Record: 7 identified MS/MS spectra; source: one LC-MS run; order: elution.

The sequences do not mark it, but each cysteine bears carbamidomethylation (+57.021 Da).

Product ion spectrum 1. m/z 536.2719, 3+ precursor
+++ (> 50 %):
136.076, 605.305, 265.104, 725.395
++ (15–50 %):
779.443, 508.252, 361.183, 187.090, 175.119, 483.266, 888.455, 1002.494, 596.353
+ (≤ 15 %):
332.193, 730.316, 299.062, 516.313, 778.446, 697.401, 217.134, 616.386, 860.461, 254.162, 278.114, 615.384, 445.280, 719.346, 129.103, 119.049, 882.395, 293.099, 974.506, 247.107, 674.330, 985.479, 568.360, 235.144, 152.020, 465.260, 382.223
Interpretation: RPQTLEYNPFGER (very strong)
Precursor neutral mass: 1605.794 Da
Order not shown by the fragments: R1-P2, G11-E12
Peak labels: 136.076: Y immonium; 175.119: y(1); 254.162: b(2); 278.114: YN internal; 361.183: y(3); 382.223: b(3); 465.260: b(4)-H2O; 483.266: b(4); 508.252: y(4); 568.360: a(5); 596.353: b(5); 605.305: y(5); 697.401: a(6); 719.346: y(6); 725.395: b(6); 860.461: a(7); 888.455: b(7); 974.506: a(8); 985.479: b(8)-NH3; 1002.494: b(8)

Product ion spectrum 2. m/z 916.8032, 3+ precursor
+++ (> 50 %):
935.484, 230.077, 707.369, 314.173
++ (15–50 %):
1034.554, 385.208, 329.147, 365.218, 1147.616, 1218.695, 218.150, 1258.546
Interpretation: IAEAVKSEQAEDISDKVLDGVADFAK (strong)
Precursor neutral mass: 2747.388 Da
Order not shown by the fragments: I1-E3, V5-K16, L18-D19, G20-D23, A25-K26
Peak labels: 218.150: y(2); 314.173: b(3); 329.147: EQA internal; 365.218: y(3); 385.208: b(4); 707.369: y(7); 935.484: y(9); 1034.554: y(10)

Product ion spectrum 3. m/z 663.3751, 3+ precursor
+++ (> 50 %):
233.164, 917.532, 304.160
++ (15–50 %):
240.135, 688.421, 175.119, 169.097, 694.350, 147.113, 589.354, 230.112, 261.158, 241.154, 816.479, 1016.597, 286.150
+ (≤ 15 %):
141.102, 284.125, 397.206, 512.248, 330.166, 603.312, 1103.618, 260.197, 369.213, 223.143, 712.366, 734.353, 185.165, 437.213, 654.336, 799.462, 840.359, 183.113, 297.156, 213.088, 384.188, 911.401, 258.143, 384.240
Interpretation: FLPAAGSAGLSVTQVTEVLK (strong)
Precursor neutral mass: 1987.103 Da
Order not shown by the fragments: F1-L2, P3-L10, T16-V18
Peak labels: 141.102: PA-CO internal; 147.113: y(1); 169.097: PA internal; 230.112: TQ internal; 233.164: a(2); 240.135: PAA internal; 258.143: GLS internal; 260.197: y(2); 261.158: b(2); 297.156: PAAG internal; 330.166: VTE internal; 384.188: PAAGS internal; 589.354: y(5); 688.421: y(6); 799.462: y(7)-NH3; 816.479: y(7); 917.532: y(8); 1016.597: y(9); 1103.618: y(10)

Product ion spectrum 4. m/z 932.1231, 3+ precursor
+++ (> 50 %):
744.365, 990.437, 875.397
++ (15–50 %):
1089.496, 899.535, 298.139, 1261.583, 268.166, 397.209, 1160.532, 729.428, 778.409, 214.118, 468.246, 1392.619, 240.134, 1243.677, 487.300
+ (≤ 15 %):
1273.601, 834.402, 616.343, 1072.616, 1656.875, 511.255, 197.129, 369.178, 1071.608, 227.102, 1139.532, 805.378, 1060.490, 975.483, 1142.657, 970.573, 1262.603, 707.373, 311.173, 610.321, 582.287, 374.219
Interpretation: VNPHDIEGLKDAIMTAVDMPAGEQSR (strong)
Precursor neutral mass: 2793.347 Da
Order not shown by the fragments: V1-N2, H4-E7, G8-L9, K10-I13, P20-R26
Peak labels: 214.118: b(2); 311.173: b(3); 744.365: y(7); 805.378: b(7); 875.397: y(8); 975.483: b(9); 990.437: y(9); 1089.496: y(10); 1160.532: y(11); 1261.583: y(12); 1392.619: y(13)

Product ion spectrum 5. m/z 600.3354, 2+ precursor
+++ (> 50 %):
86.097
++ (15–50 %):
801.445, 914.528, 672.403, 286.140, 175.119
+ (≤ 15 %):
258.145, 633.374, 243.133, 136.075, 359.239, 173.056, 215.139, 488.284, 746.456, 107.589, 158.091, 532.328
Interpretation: DGLLEALELAR (very strong)
Protein: Chromosome segregation protein SMC (smc, A0ACD4B1L5)
Precursor neutral mass: 1198.656 Da
Order not shown by the fragments: D1-G2, A6-L7, L9-A10
Peak labels: 86.097: L/I immonium; 158.091: y(1)-NH3; 173.056: b(2); 175.119: y(1); 215.139: LE-CO internal; 243.133: LE internal; 258.145: a(3); 286.140: b(3); 359.239: y(3); 488.284: y(4); 672.403: y(6); 801.445: y(7); 914.528: y(8)

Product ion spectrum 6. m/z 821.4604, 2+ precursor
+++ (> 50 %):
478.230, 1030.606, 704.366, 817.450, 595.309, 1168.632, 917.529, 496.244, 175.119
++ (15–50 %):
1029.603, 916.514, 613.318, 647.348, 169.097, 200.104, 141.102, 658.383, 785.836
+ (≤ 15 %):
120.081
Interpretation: [Gln->pyro-Glu]-QISTTVLVIGTGGSGLR (strong)
Precursor neutral mass: 1640.906 Da
Order not shown by the fragments: Q1-V6, T11-L16
Peak labels: 175.119: y(1); 496.244: b(5)-H2O; 595.309: b(6)-H2O; 613.318: b(6); 647.348: y(7); 704.366: y(8); 817.450: y(9); 916.514: y(10); 1029.603: y(11)

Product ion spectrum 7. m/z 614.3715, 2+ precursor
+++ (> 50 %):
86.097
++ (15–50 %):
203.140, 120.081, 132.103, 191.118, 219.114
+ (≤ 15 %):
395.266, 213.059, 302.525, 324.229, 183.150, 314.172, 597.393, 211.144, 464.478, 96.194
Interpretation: AFAELVPLLAAL (strong)
Precursor neutral mass: 1226.728 Da
Order not shown by the fragments: A1-F2, A3-V6, P7-A10
Peak labels: 86.097: L/I immonium; 120.081: F immonium; 132.103: y(1); 183.150: PL-CO internal; 191.118: a(2); 203.140: y(2); 211.144: PL internal; 219.114: b(2); 314.172: AEL internal; 324.229: PLL internal; 395.266: PLLA internal; 597.393: y(6)

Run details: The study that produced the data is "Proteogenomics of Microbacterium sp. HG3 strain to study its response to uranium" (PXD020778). The sample was obtained from Microbacterium sp. Sample conditions: strain: HG3. The proteins underwent trypsin digestion. The instrument in this experiment was Q Exactive HF.